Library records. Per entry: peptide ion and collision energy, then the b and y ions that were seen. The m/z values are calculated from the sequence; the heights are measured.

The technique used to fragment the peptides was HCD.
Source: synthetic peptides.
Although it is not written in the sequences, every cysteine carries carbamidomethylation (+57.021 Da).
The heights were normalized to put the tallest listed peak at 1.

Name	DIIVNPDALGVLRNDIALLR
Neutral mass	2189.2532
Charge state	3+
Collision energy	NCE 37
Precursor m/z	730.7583
│ m/z │ Height │ ion │
│ 175.119 │ 0.333 │ y1 │
│ 229.118 │ 0.635 │ b2 │
│ 288.203 │ 0.032 │ y2 │
│ 342.202 │ 0.308 │ b3 │
│ 441.271 │ 0.051 │ b4 │
│ 472.324 │ 0.041 │ y4 │
│ 542.335 │ 0.041 │ y9^2 │
│ 555.314 │ 0.023 │ b5 │
│ 585.408 │ 0.317 │ y5 │
│ 620.380 │ 0.155 │ y11^2 │
│ 676.922 │ 0.059 │ y12^2 │
│ 700.435 │ 0.025 │ y6 │
│ 712.441 │ 0.751 │ y13^2 │
│ 769.954 │ 0.101 │ y14^2 │
│ 814.478 │ 0.059 │ y7 │
│ 818.481 │ 1.000 │ y15^2 │
│ 875.502 │ 0.748 │ y16^2 │
│ 925.036 │ 0.445 │ y17^2 │
│ 981.578 │ 0.182 │ y18^2 │

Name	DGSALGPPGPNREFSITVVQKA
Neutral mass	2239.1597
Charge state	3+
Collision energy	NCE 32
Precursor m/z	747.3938
│ m/z │ Height │ ion │
│ 173.056 │ 0.212 │ b2 │
│ 218.150 │ 0.715 │ y2 │
│ 260.088 │ 0.625 │ b3 │
│ 331.125 │ 0.569 │ b4 │
│ 346.208 │ 0.230 │ y3 │
│ 444.209 │ 0.157 │ b5 │
│ 445.277 │ 0.309 │ y4 │
│ 501.230 │ 0.104 │ b6 │
│ 544.345 │ 0.074 │ y5 │
│ 645.393 │ 0.134 │ y6 │
│ 773.423 │ 0.105 │ y14^2 │
│ 821.949 │ 0.348 │ y15^2 │
│ 845.509 │ 0.056 │ y8 │
│ 870.476 │ 0.966 │ y16^2 │
│ 898.986 │ 1.000 │ y17^2 │
│ 955.528 │ 0.224 │ y18^2 │
│ 991.047 │ 0.054 │ y19^2 │

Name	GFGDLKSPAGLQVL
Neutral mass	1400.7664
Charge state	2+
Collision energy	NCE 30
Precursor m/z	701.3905
│ m/z │ Height │ ion │
│ 132.102 │ 0.293 │ y1 │
│ 205.097 │ 0.504 │ b2 │
│ 231.170 │ 0.954 │ y2 │
│ 262.119 │ 0.187 │ b3 │
│ 359.229 │ 0.153 │ y3 │
│ 377.146 │ 0.327 │ b4 │
│ 401.708 │ 0.009 │ b8^2 │
│ 437.227 │ 0.020 │ b9^2 │
│ 465.738 │ 0.188 │ b10^2 │
│ 472.313 │ 0.011 │ y4 │
│ 490.230 │ 0.370 │ b5 │
│ 522.280 │ 0.572 │ b11^2 │
│ 586.309 │ 0.556 │ b12^2 │
│ 618.325 │ 0.192 │ b6 │
│ 635.843 │ 0.231 │ b13^2 │
│ 697.424 │ 0.111 │ y7 │
│ 705.357 │ 0.309 │ b7 │
│ 784.456 │ 0.076 │ y8 │
│ 873.446 │ 0.288 │ b9 │
│ 930.468 │ 0.958 │ b10 │
│ 1043.552 │ 1.000 │ b11 │
│ 1140.662 │ 0.023 │ y11 │
│ 1171.611 │ 0.737 │ b12 │
│ 1197.684 │ 0.077 │ y12 │
│ 1270.679 │ 0.028 │ b13 │

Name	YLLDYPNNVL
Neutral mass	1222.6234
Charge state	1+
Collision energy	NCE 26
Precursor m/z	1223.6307
│ m/z │ Height │ ion │
│ 277.155 │ 0.025 │ b2 │
│ 345.213 │ 0.017 │ y3 │
│ 459.256 │ 0.013 │ y4 │
│ 505.266 │ 0.068 │ b4 │
│ 556.309 │ 1.000 │ y5 │
│ 668.329 │ 0.081 │ b5 │
│ 719.372 │ 0.229 │ y6 │
│ 765.382 │ 0.018 │ b6 │
│ 834.399 │ 0.030 │ y7 │
│ 879.425 │ 0.031 │ b7 │
│ 947.483 │ 0.033 │ y8 │
│ 993.468 │ 0.071 │ b8 │
│ 1092.536 │ 0.358 │ b9 │

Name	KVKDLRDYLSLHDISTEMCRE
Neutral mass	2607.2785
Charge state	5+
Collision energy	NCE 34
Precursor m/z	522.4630
│ m/z │ Height │ ion │
│ 148.060 │ 0.119 │ y1 │
│ 228.171 │ 0.033 │ b2 │
│ 232.600 │ 0.043 │ y3^2 │
│ 298.120 │ 0.112 │ y4^2 │
│ 304.162 │ 0.114 │ y2 │
│ 340.194 │ 0.008 │ b8^3 │
│ 356.266 │ 0.013 │ b3 │
│ 370.742 │ 0.011 │ b6^2 │
│ 428.256 │ 0.029 │ b7^2 │
│ 464.192 │ 0.902 │ y3 │
│ 471.293 │ 0.178 │ b4 │
│ 490.281 │ 0.078 │ b12^3 │
│ 509.788 │ 0.027 │ b8^2 │
│ 528.623 │ 1.000 │ b13^3 │
│ 566.318 │ 0.236 │ b14^3 │
│ 566.330 │ 0.236 │ b9^2 │
│ 595.233 │ 0.667 │ y4 │
│ 595.328 │ 0.119 │ b15^3 │
│ 609.846 │ 0.042 │ b10^2 │
│ 629.011 │ 0.031 │ b16^3 │
│ 666.388 │ 0.119 │ b11^2 │
│ 672.025 │ 0.026 │ b17^3 │
│ 724.275 │ 0.074 │ y5 │
│ 734.917 │ 0.043 │ b12^2 │
│ 740.478 │ 0.016 │ b6 │
│ 792.431 │ 0.165 │ b13^2 │
│ 848.973 │ 0.046 │ b14^2 │

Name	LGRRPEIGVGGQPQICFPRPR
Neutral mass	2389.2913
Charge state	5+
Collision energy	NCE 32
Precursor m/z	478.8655
│ m/z │ Height │ ion │
│ 171.113 │ 0.027 │ b2 │
│ 175.119 │ 0.053 │ y1 │
│ 263.166 │ 0.008 │ y4^2 │
│ 272.172 │ 0.044 │ y2 │
│ 336.701 │ 0.027 │ y5^2 │
│ 345.873 │ 0.008 │ b10^3 │
│ 355.209 │ 0.019 │ b6^2 │
│ 364.881 │ 0.007 │ b11^3 │
│ 390.878 │ 0.413 │ y9^3 │
│ 411.751 │ 0.013 │ b7^2 │
│ 416.716 │ 0.179 │ y6^2 │
│ 440.262 │ 0.219 │ b8^2 │
│ 452.572 │ 0.009 │ y11^3 │
│ 473.258 │ 0.472 │ y7^2 │
│ 483.315 │ 0.013 │ b4 │
│ 489.796 │ 0.196 │ b9^2 │
│ 518.307 │ 0.328 │ b10^2 │
│ 525.326 │ 0.042 │ y4 │
│ 537.287 │ 0.324 │ y8^2 │
│ 546.817 │ 0.723 │ b11^2 │
│ 585.814 │ 1.000 │ y9^2 │
│ 604.318 │ 0.010 │ y16^3 │
│ 610.847 │ 0.450 │ b12^2 │
│ 659.373 │ 0.026 │ b13^2 │
│ 672.394 │ 0.019 │ y5 │
│ 678.354 │ 0.011 │ y11^2 │
│ 709.410 │ 0.010 │ b6 │
│ 723.402 │ 0.010 │ b14^2 │
│ 832.425 │ 0.024 │ y6 │
│ 945.509 │ 0.013 │ y7 │

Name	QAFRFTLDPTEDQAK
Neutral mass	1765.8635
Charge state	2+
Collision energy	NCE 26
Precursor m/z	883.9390
│ m/z │ Height │ ion │
│ 147.113 │ 0.080 │ y1 │
│ 200.103 │ 0.019 │ b2 │
│ 218.150 │ 0.108 │ y2 │
│ 346.208 │ 0.141 │ y3 │
│ 347.171 │ 0.013 │ b3 │
│ 461.235 │ 0.109 │ y4 │
│ 503.272 │ 0.036 │ b4 │
│ 590.278 │ 0.036 │ y5 │
│ 653.825 │ 0.022 │ b11^2 │
│ 691.326 │ 0.010 │ y6 │
│ 710.857 │ 0.021 │ y12^2 │
│ 711.338 │ 0.027 │ b12^2 │
│ 751.389 │ 0.016 │ b6 │
│ 775.368 │ 0.038 │ b13^2 │
│ 784.391 │ 0.022 │ y13^2 │
│ 788.378 │ 0.863 │ y7 │
│ 810.886 │ 0.075 │ b14^2 │
│ 819.910 │ 0.013 │ y14^2 │
│ 864.473 │ 0.097 │ b7 │
│ 903.405 │ 0.062 │ y8 │
│ 979.500 │ 1.000 │ b8 │
│ 1016.490 │ 0.027 │ y9 │
│ 1177.600 │ 0.036 │ b10 │
│ 1264.606 │ 0.017 │ y11 │
│ 1306.643 │ 0.056 │ b11 │
│ 1421.670 │ 0.118 │ b12 │
│ 1549.728 │ 0.040 │ b13 │
│ 1620.765 │ 0.033 │ b14 │

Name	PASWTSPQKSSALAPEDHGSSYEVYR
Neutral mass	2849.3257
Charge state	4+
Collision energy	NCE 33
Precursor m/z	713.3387
│ m/z │ Height │ ion │
│ 169.097 │ 0.452 │ b2 │
│ 175.119 │ 0.135 │ y1 │
│ 256.129 │ 0.267 │ b3 │
│ 338.182 │ 0.080 │ y2 │
│ 437.251 │ 0.075 │ y3 │
│ 442.208 │ 0.035 │ b4 │
│ 543.256 │ 0.054 │ b5 │
│ 549.254 │ 0.267 │ y9^2 │
│ 565.265 │ 0.034 │ y15^3 │
│ 566.293 │ 0.061 │ y4 │
│ 594.276 │ 0.073 │ y16^3 │
│ 606.768 │ 0.178 │ y10^2 │
│ 630.288 │ 0.079 │ b6 │
│ 719.815 │ 1.000 │ y12^2 │
│ 729.357 │ 0.126 │ y5 │
│ 741.022 │ 0.258 │ y20^3 │
│ 755.334 │ 0.368 │ y13^2 │
│ 770.033 │ 0.147 │ y21^3 │
│ 803.715 │ 0.055 │ y22^3 │
│ 805.368 │ 0.068 │ b23^3 │
│ 811.876 │ 0.109 │ y14^2 │
│ 816.389 │ 0.106 │ y6 │
│ 847.394 │ 0.103 │ y15^2 │
│ 855.400 │ 0.069 │ b8 │
│ 865.742 │ 0.111 │ y23^3 │
│ 890.910 │ 0.169 │ y16^2 │
│ 894.753 │ 0.281 │ y24^3 │
│ 903.421 │ 0.189 │ y7 │
│ 918.432 │ 0.183 │ y25^3 │
│ 934.427 │ 0.219 │ y17^2 │
│ 960.442 │ 0.512 │ y8 │
│ 998.474 │ 0.154 │ y18^2 │
│ 1097.501 │ 0.180 │ y9 │
│ 1111.030 │ 0.135 │ y20^2 │
│ 1154.546 │ 0.056 │ y21^2 │
│ 1212.528 │ 0.073 │ y10 │
│ 1341.571 │ 0.051 │ y11 │
│ 1438.623 │ 0.281 │ y12 │
│ 1509.661 │ 0.057 │ y13 │